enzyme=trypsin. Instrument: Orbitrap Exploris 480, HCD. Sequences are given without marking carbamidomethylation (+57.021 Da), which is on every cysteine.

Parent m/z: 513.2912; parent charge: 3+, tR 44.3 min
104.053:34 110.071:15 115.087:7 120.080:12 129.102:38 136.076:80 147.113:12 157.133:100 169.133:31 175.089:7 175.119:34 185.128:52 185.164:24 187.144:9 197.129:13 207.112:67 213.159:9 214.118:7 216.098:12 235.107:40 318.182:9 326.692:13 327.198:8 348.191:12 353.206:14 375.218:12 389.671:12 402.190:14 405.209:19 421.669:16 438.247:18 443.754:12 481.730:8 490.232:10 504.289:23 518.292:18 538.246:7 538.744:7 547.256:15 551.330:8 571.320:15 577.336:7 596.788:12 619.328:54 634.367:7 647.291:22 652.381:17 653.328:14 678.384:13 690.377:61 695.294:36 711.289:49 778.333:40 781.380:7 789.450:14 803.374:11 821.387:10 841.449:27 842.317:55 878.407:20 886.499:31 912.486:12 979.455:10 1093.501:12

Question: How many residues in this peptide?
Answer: Peptide length = 14 residues.

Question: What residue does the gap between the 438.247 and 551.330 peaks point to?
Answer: A residue mass of 113.084, that of leucine or isoleucine (L/I), matches the observed gap of 113.083.

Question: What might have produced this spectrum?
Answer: KATHITPVATLTER (90%)

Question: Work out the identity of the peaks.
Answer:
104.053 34 n/a
110.071 15 imm H
115.087 7 n/a
120.080 12 n/a
129.102 38 n/a
136.076 80 n/a
147.113 12 n/a
157.133 100 n/a
169.133 31 n/a
175.089 7 n/a
175.119 34 y1
185.128 52 n/a
185.164 24 n/a
187.144 9 n/a
197.129 13 n/a
207.112 67 n/a
213.159 9 n/a
214.118 7 n/a
216.098 12 n/a
235.107 40 n/a
318.182 9 b6-NH3++
326.692 13 b6++
327.198 8 n/a
348.191 12 n/a
353.206 14 n/a
375.218 12 b7++
389.671 12 n/a
402.190 14 n/a
405.209 19 y3
421.669 16 n/a
438.247 18 b4
443.754 12 y8++
481.730 8 n/a
490.232 10 n/a
504.289 23 n/a
518.292 18 y4
538.246 7 n/a
538.744 7 n/a
547.256 15 n/a
551.330 8 b5
571.320 15 n/a
577.336 7 n/a
596.788 12 n/a
619.328 54 n/a
634.367 7 b6-H2O
647.291 22 n/a
652.381 17 b6
653.328 14 n/a
678.384 13 n/a
690.377 61 y6
695.294 36 n/a
711.289 49 n/a
778.333 40 n/a
781.380 7 n/a
789.450 14 y7
803.374 11 n/a
821.387 10 n/a
841.449 27 n/a
842.317 55 n/a
878.407 20 n/a
886.499 31 y8
912.486 12 n/a
979.455 10 n/a
1093.501 12 n/a

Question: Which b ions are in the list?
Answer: b4, b5, b6 and b7.

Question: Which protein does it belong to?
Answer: DUF4861 domain-containing protein (BILFYP9_03310, A0A6N2WBT7, Bacteroides intestinalis), residues 223 to 236 (shared; other genes: 6).